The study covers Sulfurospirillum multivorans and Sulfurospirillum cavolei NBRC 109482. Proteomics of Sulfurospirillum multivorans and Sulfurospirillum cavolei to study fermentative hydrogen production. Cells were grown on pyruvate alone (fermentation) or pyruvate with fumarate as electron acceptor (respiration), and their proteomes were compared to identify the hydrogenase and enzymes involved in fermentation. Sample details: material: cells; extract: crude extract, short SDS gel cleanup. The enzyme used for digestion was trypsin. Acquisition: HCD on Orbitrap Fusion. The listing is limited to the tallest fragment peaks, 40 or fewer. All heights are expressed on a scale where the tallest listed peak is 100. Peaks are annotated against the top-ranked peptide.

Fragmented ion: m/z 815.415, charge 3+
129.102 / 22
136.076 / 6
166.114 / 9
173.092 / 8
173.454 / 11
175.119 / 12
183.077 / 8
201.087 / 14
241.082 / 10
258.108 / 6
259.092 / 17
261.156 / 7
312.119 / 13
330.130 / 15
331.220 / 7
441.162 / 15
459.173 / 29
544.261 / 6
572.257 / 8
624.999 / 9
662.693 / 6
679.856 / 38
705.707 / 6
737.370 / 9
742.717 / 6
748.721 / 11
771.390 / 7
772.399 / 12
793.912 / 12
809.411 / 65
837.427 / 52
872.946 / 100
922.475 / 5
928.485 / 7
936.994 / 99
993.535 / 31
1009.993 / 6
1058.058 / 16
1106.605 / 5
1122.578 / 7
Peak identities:
* 166.11 = y2 2+
* 173.09 = a2
* 175.12 = y1
* 183.08 = b2-H2O
* 201.09 = b2
* 241.08 = internal EE-H2O
* 259.09 = internal EE
* 312.12 = b3-H2O
* 330.13 = b3
* 331.22 = y2
* 441.16 = b4-H2O
* 459.17 = b4
* 544.26 = a5
* 572.26 = b5
* 679.86 = y11 2+
* 705.71 = y18 3+
* 737.37 = y12 2+
* 748.72 = y19 3+
* 771.39 = b7
* 772.40 = y20 3+
* 793.91 = y13 2+
* 809.41 = precursor-H2O 3+
* 837.43 = y14 2+
* 872.95 = y15 2+
* 936.99 = y16 2+
* 993.54 = y17 2+
* 1058.06 = y18 2+
* 1122.58 = y19 2+
Likeliest peptide: EAEEIKASIDSQIQAIEEERR
Probability correct: 0.99
Formula: C101H170N30O40; Intensity explained: 87%; Bonds covered: 12 of 20; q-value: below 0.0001; Protein: C4-type zinc ribbon domain-containing protein (SMUL_2294, A0AA86APM3); Observed mass: 2443.223 Da; Order taken from the database: S11-E19